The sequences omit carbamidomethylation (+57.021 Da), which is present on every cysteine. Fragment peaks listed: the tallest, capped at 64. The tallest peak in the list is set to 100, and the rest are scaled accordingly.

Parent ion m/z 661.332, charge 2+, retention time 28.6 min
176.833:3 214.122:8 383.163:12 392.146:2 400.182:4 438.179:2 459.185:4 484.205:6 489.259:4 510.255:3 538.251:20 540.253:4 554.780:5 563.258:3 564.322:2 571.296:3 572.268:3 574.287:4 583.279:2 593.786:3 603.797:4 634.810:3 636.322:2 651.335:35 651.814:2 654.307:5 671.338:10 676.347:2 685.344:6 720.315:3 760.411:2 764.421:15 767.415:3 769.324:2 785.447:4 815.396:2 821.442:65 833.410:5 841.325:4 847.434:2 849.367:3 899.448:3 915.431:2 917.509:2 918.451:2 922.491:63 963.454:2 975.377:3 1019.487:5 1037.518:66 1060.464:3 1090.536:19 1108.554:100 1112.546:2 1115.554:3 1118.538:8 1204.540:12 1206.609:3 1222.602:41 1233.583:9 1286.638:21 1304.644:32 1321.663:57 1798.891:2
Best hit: VNADTGLIDFEK
Confidence: near certain
Runners-up: -
Modified residues: none | Chemical formula: C58H92N14O21 | Calculated monoisotopic mass: 1320.6561 Da | Explained intensity: 71% | Bond coverage: 9 of 11 | Observed mass: 1320.649 Da
Annotation:
1108.554	y10
1037.518	y9
821.442	y7
922.491	y8
1321.663	precursor
1222.602	y11
651.335	y5
538.251	y4
1090.536	y10-18
764.421	y6
671.338	b7
214.122	b2
484.205	b5-17
654.307	b7-17
554.780	y10^2+
400.182	b4
510.255	y9-18^2+
899.448	b9
392.146	internal-DFE

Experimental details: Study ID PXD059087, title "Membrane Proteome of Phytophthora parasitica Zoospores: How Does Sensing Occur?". Organism of origin: Phytophthora nicotianae. Experimental condition: material: zoospore cell body membrane fraction; time: zoospore stage; medium: V8 liquid medium, then 2% water agar for 7 days, zoospores released in water; extract: membrane-enriched (Mem-PER), SDS-PAGE gel band in-gel tryptic digest. The digest was prepared with trypsin. The experiment used timsTOF Pro as its mass spectrometer.